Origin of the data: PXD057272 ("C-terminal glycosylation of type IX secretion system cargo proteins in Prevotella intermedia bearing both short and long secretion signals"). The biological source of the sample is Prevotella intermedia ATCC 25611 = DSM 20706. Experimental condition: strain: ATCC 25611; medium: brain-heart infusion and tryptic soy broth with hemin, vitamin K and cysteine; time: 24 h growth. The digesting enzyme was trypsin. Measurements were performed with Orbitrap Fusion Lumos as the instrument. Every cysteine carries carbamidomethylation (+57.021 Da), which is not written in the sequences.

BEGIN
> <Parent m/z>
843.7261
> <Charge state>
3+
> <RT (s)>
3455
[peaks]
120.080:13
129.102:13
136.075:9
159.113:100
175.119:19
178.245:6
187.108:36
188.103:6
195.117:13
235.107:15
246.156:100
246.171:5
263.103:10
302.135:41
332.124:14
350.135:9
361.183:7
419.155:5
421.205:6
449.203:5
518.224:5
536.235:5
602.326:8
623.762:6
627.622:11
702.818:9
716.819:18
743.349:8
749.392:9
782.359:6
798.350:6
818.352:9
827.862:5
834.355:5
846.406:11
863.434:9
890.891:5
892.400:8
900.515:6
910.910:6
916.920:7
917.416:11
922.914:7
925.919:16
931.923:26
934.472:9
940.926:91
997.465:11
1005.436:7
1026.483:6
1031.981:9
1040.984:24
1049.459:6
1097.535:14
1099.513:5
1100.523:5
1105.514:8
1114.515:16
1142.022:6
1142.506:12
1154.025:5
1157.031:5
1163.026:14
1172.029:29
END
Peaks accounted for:
y1 +R	175.119
y2 +A	246.156
y3 +D	361.183
y5 +QL	602.326
y6 +F	749.392
y7 +N	863.434
y8 +A	934.472
y9 +Y	1097.535
y15^2	892.400
y16^2 +P	940.926
y17^2 +I	997.465
y18^2 +S	1040.984
y19^2 +F	1114.515
y19^3	743.349
y20^2 +D	1172.029
b2 +SV	187.108
b3 +D	302.135
b4 +F	449.203
b5 +S	536.235
y7-17	846.406
y10-18^2	623.762
y14-17^2	834.355
y16-18^2	931.923
y18-18^2	1031.981
y19-18^2	1105.514
y20-18^2	1163.026
b5-18	518.224
a2	159.113
a4	421.205
internal FS	235.107
internal DF	263.103
internal DFS-18	332.124
internal DFS	350.135
imm(F)	120.080
imm(Y)	136.075
Peptide matches:
#1 SVDFSIPVGLSYEYANFQLDAR plus a calcium ion in place of two protons (+37.947 Da), site not determined [fairly confident, 90%]
Neutral mass: 2528.156 Da